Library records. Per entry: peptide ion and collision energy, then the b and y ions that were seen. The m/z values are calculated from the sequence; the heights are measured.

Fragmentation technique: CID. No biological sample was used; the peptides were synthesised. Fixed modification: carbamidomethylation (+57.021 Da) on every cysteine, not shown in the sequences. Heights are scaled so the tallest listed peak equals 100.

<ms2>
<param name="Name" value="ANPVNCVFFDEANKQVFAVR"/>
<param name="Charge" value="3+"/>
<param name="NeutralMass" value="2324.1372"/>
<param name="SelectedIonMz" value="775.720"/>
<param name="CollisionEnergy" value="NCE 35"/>
<msms>
<Peak mz="274.187" intensity="10" ann="y2"/>
<Peak mz="283.140" intensity="2" ann="b3"/>
<Peak mz="296.184" intensity="1" ann="y5^2"/>
<Peak mz="345.224" intensity="32" ann="y3"/>
<Peak mz="382.208" intensity="9" ann="b4"/>
<Peak mz="424.261" intensity="4" ann="y7^2"/>
<Peak mz="481.283" intensity="26" ann="y8^2"/>
<Peak mz="492.293" intensity="95" ann="y4"/>
<Peak mz="496.251" intensity="2" ann="b5"/>
<Peak mz="516.801" intensity="3" ann="y9^2"/>
<Peak mz="581.322" intensity="5" ann="y10^2"/>
<Peak mz="591.361" intensity="69" ann="y5"/>
<Peak mz="638.836" intensity="19" ann="y11^2"/>
<Peak mz="656.282" intensity="5" ann="b6"/>
<Peak mz="712.370" intensity="7" ann="y12^2"/>
<Peak mz="719.420" intensity="100" ann="y6"/>
<Peak mz="755.350" intensity="7" ann="b7"/>
<Peak mz="785.904" intensity="7" ann="y13^2"/>
<Peak mz="803.870" intensity="9" ann="b14^2"/>
<Peak mz="835.438" intensity="8" ann="y14^2"/>
<Peak mz="847.515" intensity="5" ann="y7"/>
<Peak mz="867.899" intensity="12" ann="b15^2"/>
<Peak mz="902.419" intensity="6" ann="b8"/>
<Peak mz="915.454" intensity="5" ann="y15^2"/>
<Peak mz="917.433" intensity="10" ann="b16^2"/>
<Peak mz="961.558" intensity="23" ann="y8"/>
<Peak mz="972.475" intensity="39" ann="y16^2"/>
<Peak mz="990.967" intensity="6" ann="b17^2"/>
<Peak mz="1022.009" intensity="7" ann="y17^2"/>
<Peak mz="1026.486" intensity="11" ann="b18^2"/>
<Peak mz="1032.595" intensity="4" ann="y9"/>
<Peak mz="1049.487" intensity="18" ann="b9"/>
<Peak mz="1070.536" intensity="8" ann="y18^2"/>
<Peak mz="1076.020" intensity="25" ann="b19^2"/>
<Peak mz="1127.557" intensity="3" ann="y19^2"/>
<Peak mz="1161.637" intensity="3" ann="y10"/>
<Peak mz="1276.664" intensity="3" ann="y11"/>
<Peak mz="1364.594" intensity="13" ann="b12"/>
<Peak mz="1478.637" intensity="1" ann="b13"/>
</msms>
</ms2>

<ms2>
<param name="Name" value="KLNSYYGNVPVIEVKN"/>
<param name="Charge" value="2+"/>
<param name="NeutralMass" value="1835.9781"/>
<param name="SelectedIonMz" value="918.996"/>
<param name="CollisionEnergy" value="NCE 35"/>
<msms>
<Peak mz="261.156" intensity="2" ann="y2"/>
<Peak mz="356.229" intensity="3" ann="b3"/>
<Peak mz="360.224" intensity="11" ann="y3"/>
<Peak mz="443.261" intensity="2" ann="b4"/>
<Peak mz="470.730" intensity="3" ann="b8^2"/>
<Peak mz="489.267" intensity="11" ann="y4"/>
<Peak mz="520.264" intensity="2" ann="b9^2"/>
<Peak mz="568.790" intensity="4" ann="b10^2"/>
<Peak mz="602.351" intensity="13" ann="y5"/>
<Peak mz="606.325" intensity="9" ann="b5"/>
<Peak mz="616.338" intensity="1" ann="y11^2"/>
<Peak mz="618.325" intensity="3" ann="b11^2"/>
<Peak mz="674.867" intensity="5" ann="b12^2"/>
<Peak mz="701.419" intensity="12" ann="y6"/>
<Peak mz="739.388" intensity="17" ann="b13^2"/>
<Peak mz="741.385" intensity="3" ann="y13^2"/>
<Peak mz="769.388" intensity="15" ann="b6"/>
<Peak mz="788.922" intensity="8" ann="b14^2"/>
<Peak mz="798.472" intensity="69" ann="y7"/>
<Peak mz="826.409" intensity="5" ann="b7"/>
<Peak mz="852.970" intensity="8" ann="b15^2"/>
<Peak mz="854.949" intensity="5" ann="y15^2"/>
<Peak mz="897.540" intensity="8" ann="y8"/>
<Peak mz="940.452" intensity="8" ann="b8"/>
<Peak mz="1011.583" intensity="11" ann="y9"/>
<Peak mz="1039.521" intensity="100" ann="b9"/>
<Peak mz="1068.605" intensity="24" ann="y10"/>
<Peak mz="1136.573" intensity="2" ann="b10"/>
<Peak mz="1231.668" intensity="26" ann="y11"/>
<Peak mz="1235.642" intensity="33" ann="b11"/>
<Peak mz="1348.726" intensity="37" ann="b12"/>
<Peak mz="1394.731" intensity="5" ann="y12"/>
<Peak mz="1477.769" intensity="36" ann="b13"/>
<Peak mz="1481.763" intensity="5" ann="y13"/>
<Peak mz="1576.837" intensity="39" ann="b14"/>
<Peak mz="1595.806" intensity="6" ann="y14"/>
<Peak mz="1708.891" intensity="2" ann="y15"/>
</msms>
</ms2>

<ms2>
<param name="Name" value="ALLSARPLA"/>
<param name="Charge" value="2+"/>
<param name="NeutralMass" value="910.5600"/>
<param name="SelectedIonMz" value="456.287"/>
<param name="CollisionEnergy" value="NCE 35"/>
<msms>
<Peak mz="185.128" intensity="39" ann="b2"/>
<Peak mz="203.139" intensity="1" ann="y2"/>
<Peak mz="298.213" intensity="39" ann="b3"/>
<Peak mz="300.192" intensity="26" ann="y3"/>
<Peak mz="307.685" intensity="5" ann="y6^2"/>
<Peak mz="355.221" intensity="15" ann="b7^2"/>
<Peak mz="364.227" intensity="72" ann="y7^2"/>
<Peak mz="385.245" intensity="29" ann="b4"/>
<Peak mz="411.763" intensity="78" ann="b8^2"/>
<Peak mz="420.769" intensity="22" ann="y8^2"/>
<Peak mz="456.293" intensity="2" ann="y4"/>
<Peak mz="527.330" intensity="29" ann="y5"/>
<Peak mz="612.383" intensity="25" ann="b6"/>
<Peak mz="614.362" intensity="89" ann="y6"/>
<Peak mz="709.436" intensity="3" ann="b7"/>
<Peak mz="727.446" intensity="100" ann="y7"/>
<Peak mz="822.520" intensity="8" ann="b8"/>
</msms>
</ms2>

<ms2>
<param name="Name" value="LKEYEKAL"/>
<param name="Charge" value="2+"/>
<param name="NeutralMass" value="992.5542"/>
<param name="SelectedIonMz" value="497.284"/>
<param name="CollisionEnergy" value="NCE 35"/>
<msms>
<Peak mz="203.139" intensity="10" ann="y2"/>
<Peak mz="242.186" intensity="32" ann="b2"/>
<Peak mz="267.650" intensity="3" ann="b4^2"/>
<Peak mz="331.234" intensity="11" ann="y3"/>
<Peak mz="332.171" intensity="2" ann="b5^2"/>
<Peak mz="371.229" intensity="18" ann="b3"/>
<Peak mz="376.695" intensity="2" ann="y6^2"/>
<Peak mz="396.219" intensity="4" ann="b6^2"/>
<Peak mz="431.737" intensity="36" ann="b7^2"/>
<Peak mz="440.742" intensity="66" ann="y7^2"/>
<Peak mz="460.277" intensity="14" ann="y4"/>
<Peak mz="534.292" intensity="4" ann="b4"/>
<Peak mz="623.340" intensity="26" ann="y5"/>
<Peak mz="663.335" intensity="11" ann="b5"/>
<Peak mz="752.383" intensity="100" ann="y6"/>
<Peak mz="791.430" intensity="20" ann="b6"/>
<Peak mz="862.467" intensity="7" ann="b7"/>
<Peak mz="880.477" intensity="6" ann="y7"/>
</msms>
</ms2>

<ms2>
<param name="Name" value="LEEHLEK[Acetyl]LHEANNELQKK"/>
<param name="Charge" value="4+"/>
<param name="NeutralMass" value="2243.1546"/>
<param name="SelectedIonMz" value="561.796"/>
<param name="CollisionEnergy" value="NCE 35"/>
<msms>
<Peak mz="215.803" intensity="2" ann="y5^3"/>
<Peak mz="243.134" intensity="14" ann="b2"/>
<Peak mz="258.679" intensity="5" ann="y4^2"/>
<Peak mz="275.208" intensity="3" ann="y2"/>
<Peak mz="323.200" intensity="1" ann="y5^2"/>
<Peak mz="345.522" intensity="1" ann="b8^3"/>
<Peak mz="358.524" intensity="4" ann="y9^3"/>
<Peak mz="372.177" intensity="3" ann="b3"/>
<Peak mz="376.185" intensity="2" ann="b6^2"/>
<Peak mz="380.222" intensity="5" ann="y6^2"/>
<Peak mz="391.208" intensity="2" ann="b9^3"/>
<Peak mz="403.266" intensity="9" ann="y3"/>
<Peak mz="404.211" intensity="8" ann="y10^3"/>
<Peak mz="434.223" intensity="2" ann="b10^3"/>
<Peak mz="437.243" intensity="1" ann="y7^2"/>
<Peak mz="441.905" intensity="2" ann="y11^3"/>
<Peak mz="457.902" intensity="2" ann="b11^3"/>
<Peak mz="461.237" intensity="5" ann="b7^2"/>
<Peak mz="472.762" intensity="4" ann="y8^2"/>
<Peak mz="495.916" intensity="3" ann="b12^3"/>
<Peak mz="498.607" intensity="11" ann="y12^3"/>
<Peak mz="509.235" intensity="7" ann="b4"/>
<Peak mz="516.350" intensity="39" ann="y4"/>
<Peak mz="517.779" intensity="12" ann="b8^2"/>
<Peak mz="533.930" intensity="21" ann="b13^3"/>
<Peak mz="537.283" intensity="10" ann="y9^2"/>
<Peak mz="541.621" intensity="8" ann="y13^3"/>
<Peak mz="576.944" intensity="2" ann="b14^3"/>
<Peak mz="579.316" intensity="16" ann="y14^3"/>
<Peak mz="586.309" intensity="4" ann="b9^2"/>
<Peak mz="605.812" intensity="14" ann="y10^2"/>
<Peak mz="614.639" intensity="2" ann="b15^3"/>
<Peak mz="622.320" intensity="6" ann="b5"/>
<Peak mz="625.002" intensity="57" ann="y15^3"/>
<Peak mz="645.393" intensity="7" ann="y5"/>
<Peak mz="650.830" intensity="8" ann="b10^2"/>
<Peak mz="662.354" intensity="100" ann="y11^2"/>
<Peak mz="668.017" intensity="66" ann="y16^3"/>
<Peak mz="686.349" intensity="7" ann="b11^2"/>
<Peak mz="700.024" intensity="10" ann="b17^3"/>
<Peak mz="711.031" intensity="25" ann="y17^3"/>
<Peak mz="743.370" intensity="29" ann="b12^2"/>
<Peak mz="747.407" intensity="9" ann="y12^2"/>
<Peak mz="751.362" intensity="6" ann="b6"/>
<Peak mz="759.436" intensity="3" ann="y6"/>
<Peak mz="800.392" intensity="47" ann="b13^2"/>
<Peak mz="811.928" intensity="11" ann="y13^2"/>
<Peak mz="864.913" intensity="19" ann="b14^2"/>
<Peak mz="868.471" intensity="15" ann="y14^2"/>
<Peak mz="873.479" intensity="2" ann="y7"/>
<Peak mz="921.468" intensity="9" ann="b7"/>
<Peak mz="937.000" intensity="1" ann="y15^2"/>
<Peak mz="944.516" intensity="3" ann="y8"/>
<Peak mz="985.484" intensity="4" ann="b16^2"/>
<Peak mz="1034.552" intensity="4" ann="b8"/>
<Peak mz="1073.559" intensity="1" ann="y9"/>
</msms>
</ms2>